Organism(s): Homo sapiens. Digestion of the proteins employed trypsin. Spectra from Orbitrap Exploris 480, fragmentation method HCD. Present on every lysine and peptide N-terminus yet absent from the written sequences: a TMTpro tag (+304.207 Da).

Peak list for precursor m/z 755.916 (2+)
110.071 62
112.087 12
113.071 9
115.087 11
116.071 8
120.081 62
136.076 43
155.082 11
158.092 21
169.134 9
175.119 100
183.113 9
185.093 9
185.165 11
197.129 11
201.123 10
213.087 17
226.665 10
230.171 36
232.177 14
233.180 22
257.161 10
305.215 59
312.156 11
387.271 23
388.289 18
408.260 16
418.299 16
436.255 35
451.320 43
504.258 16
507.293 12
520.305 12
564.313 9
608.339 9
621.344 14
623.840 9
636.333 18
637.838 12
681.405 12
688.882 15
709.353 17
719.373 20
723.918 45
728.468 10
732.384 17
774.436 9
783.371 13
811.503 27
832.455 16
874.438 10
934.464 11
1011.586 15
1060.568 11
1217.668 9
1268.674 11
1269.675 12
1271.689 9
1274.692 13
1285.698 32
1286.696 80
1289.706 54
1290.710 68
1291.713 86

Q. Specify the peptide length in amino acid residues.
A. A total of 10 residues.

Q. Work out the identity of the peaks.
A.
y(1) +R 175.119
y(3) +LV 387.271
y(6) +LVE 728.468
b(1) +M 436.255
b(2) +A 507.293
b(3) +E 636.333
b(4) +M[+15.9949] 783.371
y(1)-NH3 158.092
y(2)-NH3 257.161
y(7)-CH4SO 811.503
y(9)-CH4SO 1011.586
b(4)-CH4SO 719.373
b(5)-CH4SO 832.455
b(7)-CH4SO 1060.568
a(1) 408.260
a(3) 608.339
prec-CH4SO^2+ 723.918
immonium R-NH3 112.087
intact tag 305.215

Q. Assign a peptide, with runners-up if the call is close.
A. MAEM[+15.9949]LVELVR
How sure: 99%
Other possibilities: none

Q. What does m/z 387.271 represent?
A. The ion at m/z 387.271 is y(3), corresponding to the last 3 residues (LVR), charge 1+.

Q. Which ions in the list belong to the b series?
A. b1, b2, b3 and b4.